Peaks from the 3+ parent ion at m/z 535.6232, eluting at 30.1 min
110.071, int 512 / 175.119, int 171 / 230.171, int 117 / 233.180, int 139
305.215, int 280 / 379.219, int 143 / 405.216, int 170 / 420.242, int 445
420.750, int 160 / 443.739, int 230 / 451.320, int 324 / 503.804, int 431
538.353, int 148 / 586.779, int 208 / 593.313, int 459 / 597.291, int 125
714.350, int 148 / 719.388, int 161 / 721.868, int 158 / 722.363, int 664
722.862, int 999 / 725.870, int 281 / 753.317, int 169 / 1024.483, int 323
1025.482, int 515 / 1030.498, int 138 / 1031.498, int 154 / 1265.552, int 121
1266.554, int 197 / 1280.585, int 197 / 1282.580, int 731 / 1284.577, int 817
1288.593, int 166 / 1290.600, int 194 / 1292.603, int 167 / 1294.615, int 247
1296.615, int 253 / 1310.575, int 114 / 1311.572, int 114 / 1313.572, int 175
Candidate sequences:
1. [TMTpro]-DLGEEHFK[TMTpro] and a sodium ion in place of a proton (+21.982 Da), position not fixed by the fragments [25%]
Neutral mass: 1603.848 Da
Peak assignments: imm H (110.071), whole tag (305.215), b1 (420.242), y4++ (443.739), y1 (451.320), y7++ (593.313), b4 (719.388)

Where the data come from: Species of origin: Homo sapiens. The sample: material: cells. Digestion of the proteins employed trypsin. These are HCD spectra.